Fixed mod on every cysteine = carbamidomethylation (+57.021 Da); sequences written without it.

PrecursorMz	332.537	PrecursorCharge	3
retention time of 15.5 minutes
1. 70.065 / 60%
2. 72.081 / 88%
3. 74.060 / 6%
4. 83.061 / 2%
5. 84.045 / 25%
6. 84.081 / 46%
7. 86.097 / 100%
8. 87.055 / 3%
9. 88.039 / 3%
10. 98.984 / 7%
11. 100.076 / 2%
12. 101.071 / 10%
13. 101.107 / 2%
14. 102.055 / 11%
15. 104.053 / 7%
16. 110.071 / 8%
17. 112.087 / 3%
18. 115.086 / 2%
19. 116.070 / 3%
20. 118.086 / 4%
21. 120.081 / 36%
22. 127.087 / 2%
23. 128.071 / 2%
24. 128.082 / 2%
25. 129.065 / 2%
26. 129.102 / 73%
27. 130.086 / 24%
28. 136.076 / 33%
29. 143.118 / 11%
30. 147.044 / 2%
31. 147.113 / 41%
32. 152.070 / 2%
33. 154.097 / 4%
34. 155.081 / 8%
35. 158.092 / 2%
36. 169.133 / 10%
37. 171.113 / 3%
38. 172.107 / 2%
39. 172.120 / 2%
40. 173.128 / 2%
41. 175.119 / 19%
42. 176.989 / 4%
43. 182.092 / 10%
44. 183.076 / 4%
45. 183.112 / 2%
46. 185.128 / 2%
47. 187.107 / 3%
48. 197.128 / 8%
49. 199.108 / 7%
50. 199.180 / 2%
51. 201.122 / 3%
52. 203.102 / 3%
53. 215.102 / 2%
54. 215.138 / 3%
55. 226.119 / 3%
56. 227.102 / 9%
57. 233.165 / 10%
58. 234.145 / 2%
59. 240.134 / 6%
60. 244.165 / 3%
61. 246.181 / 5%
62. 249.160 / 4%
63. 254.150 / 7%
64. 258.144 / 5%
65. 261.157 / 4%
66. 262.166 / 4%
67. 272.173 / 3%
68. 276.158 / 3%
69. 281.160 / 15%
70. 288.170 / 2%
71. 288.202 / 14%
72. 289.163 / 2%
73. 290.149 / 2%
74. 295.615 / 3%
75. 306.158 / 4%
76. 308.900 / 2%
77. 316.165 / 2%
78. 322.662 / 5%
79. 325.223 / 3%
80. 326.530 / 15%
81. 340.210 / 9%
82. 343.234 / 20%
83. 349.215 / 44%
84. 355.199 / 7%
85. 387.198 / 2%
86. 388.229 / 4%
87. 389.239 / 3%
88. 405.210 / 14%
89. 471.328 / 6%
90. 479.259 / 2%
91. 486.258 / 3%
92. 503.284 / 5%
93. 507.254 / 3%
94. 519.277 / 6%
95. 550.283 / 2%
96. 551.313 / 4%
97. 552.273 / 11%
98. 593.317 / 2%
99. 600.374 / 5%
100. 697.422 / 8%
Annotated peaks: 147.113 -> y1, 74.060 -> y1++, 246.181 -> y2, 343.234 -> y3, 172.120 -> y3++, 471.328 -> y4, 600.374 -> y5, 697.422 -> y6, 349.215 -> y6++, 129.102 -> y1-H2O, 130.086 -> y1-NH3, 325.223 -> y3-H2O, 340.210 -> y6-H2O++, 182.092 -> b2-H2O, 183.076 -> b2-NH3, 281.160 -> b3-H2O, 507.254 -> b5-H2O, 101.071 -> a1, 172.107 -> a2, 326.530 -> prec-H2O+++, 355.199 -> PEK internal, 70.065 -> Imm-P, 72.081 -> Imm-V, 84.045 -> Imm-E-H2O, 84.081 -> Imm-K-NH3, 101.107 -> Imm-K, 102.055 -> Imm-E
Top hit: QAVPEKPVK
How sure: firm
Lower-ranked matches: none found
PTMs: none; Monoisotopic mass: 994.5811 Da; Bond coverage: 6 of 8; Order not fixed by the main ion series: Q1-V3

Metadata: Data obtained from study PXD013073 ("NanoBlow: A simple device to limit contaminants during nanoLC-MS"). The sample comes from Mus musculus. The study tests a simple gas-curtain device (NanoBlow) that keeps contaminant ions out of the mass spectrometer inlet during nanoLC-MS. A mouse brain tryptic digest was injected repeatedly at two peptide loads to follow contaminant build-up and peptide identifications over many injections. Conditions of this sample: material: brain tryptic digest; dose: 100 ng peptide injected. Proteolysis: trypsin. Run on Q Exactive, fragmented with HCD.